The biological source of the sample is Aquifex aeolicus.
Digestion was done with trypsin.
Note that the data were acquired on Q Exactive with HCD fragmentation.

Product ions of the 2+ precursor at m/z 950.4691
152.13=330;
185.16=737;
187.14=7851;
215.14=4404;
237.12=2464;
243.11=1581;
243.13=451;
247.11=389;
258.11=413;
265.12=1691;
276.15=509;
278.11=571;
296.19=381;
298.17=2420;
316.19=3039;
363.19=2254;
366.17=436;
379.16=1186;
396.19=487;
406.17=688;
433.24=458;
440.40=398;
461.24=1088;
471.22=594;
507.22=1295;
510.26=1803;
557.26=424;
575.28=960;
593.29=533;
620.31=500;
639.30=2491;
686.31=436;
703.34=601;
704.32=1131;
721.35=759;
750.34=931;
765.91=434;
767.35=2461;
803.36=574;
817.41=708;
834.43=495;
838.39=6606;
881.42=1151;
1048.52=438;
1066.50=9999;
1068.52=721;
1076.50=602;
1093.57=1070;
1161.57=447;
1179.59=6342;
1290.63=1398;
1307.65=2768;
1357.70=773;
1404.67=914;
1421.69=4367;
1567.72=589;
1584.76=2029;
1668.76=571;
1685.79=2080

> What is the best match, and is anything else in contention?
TITYNQIDIAQEFSEK
Estimated probability: 99%
Next best: none found

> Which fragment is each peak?
a2+: 187.14
b2+: 215.14
int(TY-CO): 237.12
int(NQ): 243.11
int(TY-H2O): 247.11
int(TY): 265.12
y2+: 276.15
int(YN): 278.11
b3-H2O+: 298.17
b3+: 316.19
y3+: 363.19
int(TYN): 379.16
int(YNQ): 406.17
b4-H2O+: 461.24
int(NQID): 471.22
int(TYNQ): 507.22
y4+: 510.26
b5-H2O+: 575.28
b5+: 593.29
y5+: 639.30
b6-H2O+: 703.34
b6-NH3+: 704.32
b6+: 721.35
y6+: 767.35
b7-NH3+: 817.41
b7+: 834.43
y7+: 838.39
y9+: 1066.50
y10-H2O+: 1161.57
y10+: 1179.59
y11-NH3+: 1290.63
y11+: 1307.65
y12-NH3+: 1404.67
y12+: 1421.69
y13-NH3+: 1567.72
y13+: 1584.76
y14-NH3+: 1668.76
y14+: 1685.79